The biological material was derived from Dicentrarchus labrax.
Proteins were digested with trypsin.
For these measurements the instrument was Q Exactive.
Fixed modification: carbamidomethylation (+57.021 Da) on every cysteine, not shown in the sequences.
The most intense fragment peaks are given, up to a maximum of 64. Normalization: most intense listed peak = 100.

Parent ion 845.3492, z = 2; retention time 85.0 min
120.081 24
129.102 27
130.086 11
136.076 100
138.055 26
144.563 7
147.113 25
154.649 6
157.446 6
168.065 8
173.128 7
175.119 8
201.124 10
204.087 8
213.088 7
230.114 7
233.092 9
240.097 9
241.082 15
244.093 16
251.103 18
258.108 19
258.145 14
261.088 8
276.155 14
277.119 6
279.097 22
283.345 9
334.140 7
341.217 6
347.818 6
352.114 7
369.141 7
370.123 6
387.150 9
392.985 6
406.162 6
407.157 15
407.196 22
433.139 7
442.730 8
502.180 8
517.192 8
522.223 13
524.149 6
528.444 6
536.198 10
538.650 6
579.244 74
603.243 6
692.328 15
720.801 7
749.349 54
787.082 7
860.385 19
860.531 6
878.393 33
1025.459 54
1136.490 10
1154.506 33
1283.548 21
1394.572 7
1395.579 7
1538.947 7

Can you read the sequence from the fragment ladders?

Precursor at m/z 845.3492 and 2+, hence neutral mass 1688.684 Da.

y series from the C-terminal end, starting value H2O + H+ (19.018):
y1 147.113: +128.095 = K
y2 276.155: +129.042 = E
y3 407.196: +131.041 = M
y4 522.223: +115.027 = D
y5 579.244: +57.021 = G
y6 692.328: +113.084 = L/I
y7 749.349: +57.021 = G
y8 878.393: +129.044 = E
y9 1025.459: +147.066 = F
y10 1154.506: +129.047 = E
y11 1283.548: +129.042 = E
Intact peptide (MH+) less the final y ion: 406.14 = an unassigned stretch

Reading from the N-terminal end, the b series starts at a proton (1.007):
b2 279.097: +278.090 = tentatively D + Y, or F + M, or M + M(+15.99), order unknown
b3 407.157: +128.060 = Q
b4 536.198: +129.041 = E

Result: [278.090]QEEFEGLGDMEK, incomplete where a mass is shown. Each L may be isoleucine.

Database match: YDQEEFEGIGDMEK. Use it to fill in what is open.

278.090 Da is YD, whose residues add up to 278.090.
Total: 1688.688 Da calculated, 1688.684 Da from the precursor.

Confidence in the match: 0.99
Peak assignments:
136.08  immonium Y
579.24  y5
749.35  y7
1025.46  y9
878.39  y8
1154.51  y10
129.10  y1-H2O
147.11  y1
120.08  immonium F
279.10  b2
407.20  y3
1283.55  y11
860.39  y8-H2O
258.11  internal QE
251.10  a2
244.09  internal DQ
692.33  y6
407.16  b3
258.15  y2-H2O
276.16  y2
522.22  y4
130.09  y1-NH3
536.20  b4
1136.49  y10-H2O
240.10  internal QE-H2O
387.15  internal QEE
502.18  internal DQEE
261.09  b2-H2O
1395.58  y12-NH3+i
433.14  internal GDME
369.14  internal QEE-H2O
1394.57  y12-NH3
230.11  internal QE-CO
334.14  internal FEG
277.12  internal EF
406.16  internal EEF